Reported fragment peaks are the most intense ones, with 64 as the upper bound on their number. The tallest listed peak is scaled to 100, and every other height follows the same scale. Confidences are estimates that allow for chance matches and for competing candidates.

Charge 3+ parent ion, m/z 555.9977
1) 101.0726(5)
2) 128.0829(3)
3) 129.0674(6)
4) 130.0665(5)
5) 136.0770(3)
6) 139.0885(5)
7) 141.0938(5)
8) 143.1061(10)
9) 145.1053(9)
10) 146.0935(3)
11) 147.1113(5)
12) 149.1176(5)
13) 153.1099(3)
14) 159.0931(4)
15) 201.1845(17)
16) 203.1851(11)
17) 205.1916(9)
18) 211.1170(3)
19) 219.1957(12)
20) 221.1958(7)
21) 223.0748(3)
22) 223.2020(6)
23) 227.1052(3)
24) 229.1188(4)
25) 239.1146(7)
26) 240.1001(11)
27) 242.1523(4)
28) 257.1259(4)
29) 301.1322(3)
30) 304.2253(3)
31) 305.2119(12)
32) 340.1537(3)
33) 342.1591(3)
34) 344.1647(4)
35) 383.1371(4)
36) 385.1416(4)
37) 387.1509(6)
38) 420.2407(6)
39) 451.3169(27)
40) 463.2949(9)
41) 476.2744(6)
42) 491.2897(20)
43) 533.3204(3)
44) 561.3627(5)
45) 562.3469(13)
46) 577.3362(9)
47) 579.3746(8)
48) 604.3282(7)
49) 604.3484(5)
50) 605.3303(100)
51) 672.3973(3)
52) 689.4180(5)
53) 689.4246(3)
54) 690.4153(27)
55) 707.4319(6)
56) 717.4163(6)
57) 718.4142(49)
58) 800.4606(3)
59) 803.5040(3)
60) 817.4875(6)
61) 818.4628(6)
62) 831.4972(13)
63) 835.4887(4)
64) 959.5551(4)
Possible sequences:
1. (itraq8)-WNLLQQQK(itraq8) 0.99
Molecular formula: C62[13C]14H124N20[15N]2O19
Monoisotopic mass: 1664.9823 Da
Intensity explained: 57%
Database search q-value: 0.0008
Organism: Felis catus
Ion assignments:
* 159.0931 = imm. W
* 305.2119 = intact tag
* 451.3169 = y_1
* 463.2949 = a_1
* 491.2897 = b_1
* 561.3627 = y_2-H2O
* 562.3469 = y_2-NH3
* 577.3362 = a_2
* 579.3746 = y_2
* 605.3303 = b_2
* 689.4180 = y_3-H2O
* 690.4153 = a_3
* 707.4319 = y_3
* 718.4142 = b_3
* 803.5040 = a_4
* 818.4628 = y_4-NH3
* 831.4972 = b_4
* 835.4887 = y_4
* 959.5551 = b_5

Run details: Taxonomy: Felis catus. Experimental condition: time: 7 days post-infection. Enzyme: trypsin. Spectra from TripleTOF 5600.